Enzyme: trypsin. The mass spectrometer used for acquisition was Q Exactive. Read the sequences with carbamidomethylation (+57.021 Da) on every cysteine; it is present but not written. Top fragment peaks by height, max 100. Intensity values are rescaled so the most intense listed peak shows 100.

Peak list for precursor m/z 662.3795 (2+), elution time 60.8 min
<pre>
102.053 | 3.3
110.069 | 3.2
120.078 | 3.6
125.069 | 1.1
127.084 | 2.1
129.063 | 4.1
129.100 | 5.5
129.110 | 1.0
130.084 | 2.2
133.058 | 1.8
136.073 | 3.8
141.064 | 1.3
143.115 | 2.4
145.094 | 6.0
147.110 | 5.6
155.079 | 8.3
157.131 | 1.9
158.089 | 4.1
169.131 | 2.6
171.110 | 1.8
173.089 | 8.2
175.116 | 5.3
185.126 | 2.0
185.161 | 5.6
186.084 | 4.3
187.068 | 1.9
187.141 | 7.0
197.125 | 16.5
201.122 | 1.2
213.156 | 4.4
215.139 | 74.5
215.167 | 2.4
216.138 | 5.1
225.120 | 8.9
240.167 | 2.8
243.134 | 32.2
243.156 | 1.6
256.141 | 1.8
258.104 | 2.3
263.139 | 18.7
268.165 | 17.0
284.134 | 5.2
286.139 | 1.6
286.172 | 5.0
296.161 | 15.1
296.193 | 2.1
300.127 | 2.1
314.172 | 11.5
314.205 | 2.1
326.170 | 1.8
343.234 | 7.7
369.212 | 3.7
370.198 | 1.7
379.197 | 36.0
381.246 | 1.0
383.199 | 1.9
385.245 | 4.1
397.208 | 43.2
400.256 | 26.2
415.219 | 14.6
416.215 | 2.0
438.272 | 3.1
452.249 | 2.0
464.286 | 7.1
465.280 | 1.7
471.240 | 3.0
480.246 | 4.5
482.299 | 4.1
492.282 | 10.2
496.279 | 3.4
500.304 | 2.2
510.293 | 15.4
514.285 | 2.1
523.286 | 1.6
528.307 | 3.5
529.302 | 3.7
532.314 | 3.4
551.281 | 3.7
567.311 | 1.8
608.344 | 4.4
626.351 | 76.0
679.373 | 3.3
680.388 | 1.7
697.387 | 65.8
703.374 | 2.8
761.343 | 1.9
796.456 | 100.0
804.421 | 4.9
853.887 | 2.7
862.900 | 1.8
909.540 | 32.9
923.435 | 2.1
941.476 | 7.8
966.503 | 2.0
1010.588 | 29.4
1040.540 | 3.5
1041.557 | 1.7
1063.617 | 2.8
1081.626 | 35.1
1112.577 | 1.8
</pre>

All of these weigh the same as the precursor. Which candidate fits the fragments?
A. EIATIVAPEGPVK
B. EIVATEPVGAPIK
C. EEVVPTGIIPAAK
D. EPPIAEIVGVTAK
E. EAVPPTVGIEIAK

A; EIATIVAPEGPVK.

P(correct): 99%
Matched peaks: a1 102.053; a2 215.139; b2 243.134; int(VAP) 268.165; b3-H2O 296.161; b3 314.172; int(TIV) 314.205; y3 343.234; int(ATIV) 385.245; b4-H2O 397.208; y4 400.256; b4 415.219; int(PEGPV) 480.246; b5-H2O 510.293; b5 528.307; y5 529.302; y11-H2O++ 532.314; y6-H2O 608.344; y6 626.351; y7-H2O 679.373; y7 697.387; y8 796.456; y9 909.540; y10 1010.588; y11-H2O 1063.617; y11 1081.626